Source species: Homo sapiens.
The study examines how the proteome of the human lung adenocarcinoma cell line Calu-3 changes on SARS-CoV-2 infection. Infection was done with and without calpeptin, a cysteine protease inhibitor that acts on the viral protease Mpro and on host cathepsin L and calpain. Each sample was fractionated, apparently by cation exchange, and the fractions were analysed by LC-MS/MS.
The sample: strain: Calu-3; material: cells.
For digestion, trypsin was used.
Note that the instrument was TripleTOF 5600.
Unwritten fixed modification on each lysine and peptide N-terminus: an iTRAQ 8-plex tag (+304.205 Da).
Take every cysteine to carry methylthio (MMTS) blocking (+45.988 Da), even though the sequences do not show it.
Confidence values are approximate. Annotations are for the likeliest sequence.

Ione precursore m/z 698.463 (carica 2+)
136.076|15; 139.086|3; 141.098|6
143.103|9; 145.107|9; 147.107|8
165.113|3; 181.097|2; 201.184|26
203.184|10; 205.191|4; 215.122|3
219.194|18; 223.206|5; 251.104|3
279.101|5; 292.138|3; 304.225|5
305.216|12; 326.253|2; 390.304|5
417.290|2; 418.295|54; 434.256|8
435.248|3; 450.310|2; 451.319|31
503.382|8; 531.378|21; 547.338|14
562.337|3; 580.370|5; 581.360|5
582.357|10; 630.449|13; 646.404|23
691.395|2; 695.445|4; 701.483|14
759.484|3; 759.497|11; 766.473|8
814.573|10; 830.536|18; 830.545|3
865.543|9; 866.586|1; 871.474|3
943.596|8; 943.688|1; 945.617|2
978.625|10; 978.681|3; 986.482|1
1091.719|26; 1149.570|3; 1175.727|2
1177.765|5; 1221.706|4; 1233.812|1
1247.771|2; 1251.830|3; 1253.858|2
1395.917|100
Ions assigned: 451.319 y1 +K, 582.357 y2 +M, 695.445 y3 +L, 766.473 y4 +A, 865.543 y5 +V, 978.625 y6 +I, 418.295 b1 +L, 531.378 b2 +I, 630.449 b3 +V, 701.483 b4 +A, 814.573 b5 +L, 945.617 b6 +M, 390.304 a1, 503.382 a2, 1395.917 parent
What it could be: {"LIVALMK": 0.98}
Chemical formula: C51[13C]14H118N14[15N]2O14S; Calculated monoisotopic mass: 1394.9145 Da; Residues whose order the peaks leave open: none